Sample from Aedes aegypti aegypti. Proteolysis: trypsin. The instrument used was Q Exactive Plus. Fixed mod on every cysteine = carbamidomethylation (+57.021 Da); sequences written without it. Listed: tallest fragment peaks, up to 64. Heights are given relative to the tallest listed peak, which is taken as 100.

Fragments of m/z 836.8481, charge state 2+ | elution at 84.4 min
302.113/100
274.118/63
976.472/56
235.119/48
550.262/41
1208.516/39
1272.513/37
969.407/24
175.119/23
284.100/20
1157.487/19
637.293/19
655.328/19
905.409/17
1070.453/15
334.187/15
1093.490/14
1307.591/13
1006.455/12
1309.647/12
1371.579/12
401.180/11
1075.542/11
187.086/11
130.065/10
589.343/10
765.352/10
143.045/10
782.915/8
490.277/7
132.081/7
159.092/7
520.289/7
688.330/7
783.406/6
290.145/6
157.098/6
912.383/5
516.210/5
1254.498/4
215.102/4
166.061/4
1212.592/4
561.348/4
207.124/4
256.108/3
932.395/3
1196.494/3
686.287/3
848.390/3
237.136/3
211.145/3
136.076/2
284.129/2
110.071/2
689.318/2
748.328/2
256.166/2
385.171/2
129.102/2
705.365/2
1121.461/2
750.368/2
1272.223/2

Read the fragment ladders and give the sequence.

With m/z 836.8481 and charge 2+, the precursor has a neutral mass of 1671.682 Da.

The y ions, taken from the C-terminus, build up from water plus a proton (19.018):
y1 175.119: +156.101 = R
y2 290.145: +115.026 = D
y4 550.262: +260.117 = maybe L/I + M(+15.99), or P + Y; order not shown
y5 637.293: +87.031 = S
y6 765.352: +128.059 = Q
y7 912.383: +147.031 = M(+15.99)
y8 969.407: +57.024 = G
y9 1070.453: +101.046 = T
y10 1157.487: +87.034 = S
y11 1272.513: +115.026 = D
y12 1371.579: +99.066 = V
The last y ion falls 301.11 short of MH+, which corresponds to maybe D + W; order not shown

Here is the b series, read from the N-terminus and starting from a proton (1.007):
b2 302.113: +301.106 = maybe D + W; order not shown
b3 401.180: +99.067 = V
b4 516.210: +115.030 = D

Partial sequence: [301.106]VDSTGM(ox)QS[260.117]DR.

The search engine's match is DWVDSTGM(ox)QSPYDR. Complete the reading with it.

- DW: calculated 301.106, observed 301.106
- PY: calculated 260.116, observed 260.117
Whole peptide: calculated 1671.684 Da, measured 1671.682.

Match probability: 0.99
Interpreted peaks:
302.11,b2
274.12,a2
550.26,y4
1208.52,y11-64
1272.51,y11
969.41,y8
175.12,y1
284.10,b2-18
1157.49,y10
637.29,y5
905.41,y8-64
1070.45,y9
1093.49,y10-64
1307.59,y12-64
1006.46,y9-64
1371.58,y12
401.18,b3
765.35,y6
159.09,imm(W)
290.15,y2
912.38,y7
516.21,b4
1254.50,y11-18
215.10,internal-VD
686.29,y12^2+
848.39,y7-64
136.08,imm(Y)
748.33,y6-17